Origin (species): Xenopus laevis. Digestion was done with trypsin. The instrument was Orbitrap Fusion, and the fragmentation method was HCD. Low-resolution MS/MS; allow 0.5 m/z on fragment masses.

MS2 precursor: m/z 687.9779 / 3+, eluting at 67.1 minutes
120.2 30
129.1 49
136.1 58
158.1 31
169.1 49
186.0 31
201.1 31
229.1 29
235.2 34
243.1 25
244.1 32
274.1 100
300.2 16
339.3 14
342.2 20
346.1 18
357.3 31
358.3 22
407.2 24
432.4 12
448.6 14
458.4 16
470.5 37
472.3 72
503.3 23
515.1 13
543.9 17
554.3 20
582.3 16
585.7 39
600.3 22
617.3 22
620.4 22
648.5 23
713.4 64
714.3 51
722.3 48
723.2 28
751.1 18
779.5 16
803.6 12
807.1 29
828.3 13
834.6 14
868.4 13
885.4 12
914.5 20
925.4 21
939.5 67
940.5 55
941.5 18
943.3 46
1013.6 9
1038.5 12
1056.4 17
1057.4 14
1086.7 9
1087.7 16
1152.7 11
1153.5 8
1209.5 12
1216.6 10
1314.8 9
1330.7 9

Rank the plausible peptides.
* HPHDIIDDINSGELECPAS 0.99

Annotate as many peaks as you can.
235.2 [b2]; 244.1 [b4++]; 274.1 [y3]; 357.3 [b6++]; 472.3 [b8++]; 582.3 [b5-H2O]; 585.7 [b10++]; 600.3 [b5]; 620.4 [b11-H2O++]; 713.4 [b6]; 722.3 [b13++]; 828.3 [b7]; 834.6 [b15-H2O++]; 914.5 [y17++]; 925.4 [b8-H2O]; 943.3 [b8 or b17++]; 1038.5 [b9-H2O]; 1056.4 [b9]; 1057.4 [b9 13C]; 1314.8 [b12]

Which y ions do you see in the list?
y3 and y17.

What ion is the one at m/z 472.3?
m/z 472.3 is b8++: the first 8 residues (HPHDIIDD), charge 2+.

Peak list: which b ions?
b2, b4, b5, b6, b7, b8, b9, b10, b12 and b13.